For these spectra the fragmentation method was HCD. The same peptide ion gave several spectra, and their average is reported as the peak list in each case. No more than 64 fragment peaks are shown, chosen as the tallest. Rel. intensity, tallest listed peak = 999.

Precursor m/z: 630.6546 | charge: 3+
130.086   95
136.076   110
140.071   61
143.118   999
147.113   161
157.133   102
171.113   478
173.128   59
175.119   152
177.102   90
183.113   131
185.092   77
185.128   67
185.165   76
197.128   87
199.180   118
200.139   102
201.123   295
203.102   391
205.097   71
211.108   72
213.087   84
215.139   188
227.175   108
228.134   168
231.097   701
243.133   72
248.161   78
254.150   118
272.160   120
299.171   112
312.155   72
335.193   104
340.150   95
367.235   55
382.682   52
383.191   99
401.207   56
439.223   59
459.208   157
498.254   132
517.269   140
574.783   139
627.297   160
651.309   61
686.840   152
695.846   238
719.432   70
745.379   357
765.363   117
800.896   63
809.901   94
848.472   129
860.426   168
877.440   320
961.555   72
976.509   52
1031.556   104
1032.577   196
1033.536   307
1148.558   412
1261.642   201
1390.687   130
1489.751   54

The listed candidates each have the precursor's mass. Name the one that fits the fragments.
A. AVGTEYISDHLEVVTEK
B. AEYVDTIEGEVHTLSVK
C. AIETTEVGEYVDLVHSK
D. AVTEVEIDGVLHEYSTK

Answer: D

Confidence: almost certain, 99%
Annotated peaks:
y1-NH3 130.09
Y immonium 136.08
a2 143.12
y1 147.11
b2 171.11
int(VT-CO) 173.13
int(VT-H2O) 183.11
int(VT) 201.12
int(TE-CO) 203.10
int(TE-H2O) 213.09
int(EI-CO) 215.14
int(TE) 231.10
int(EI) 243.13
y2 248.16
b3-H2O 254.15
b3 272.16
y3 335.19
y6²⁺ 382.68
b4-H2O 383.19
b4 401.21
y7²⁺ 439.22
int(TEVE) 459.21
y4 498.25
y9²⁺ 517.27
y10²⁺ 574.78
y5 627.30
y12-H2O²⁺ 686.84
y12²⁺ 695.85
y13²⁺ 745.38
y14-H2O²⁺ 800.90
y14²⁺ 809.90
y15²⁺ 860.43
y7 877.44
y8 976.51
y9 1033.54
y10 1148.56
y11 1261.64
y12 1390.69
y13 1489.75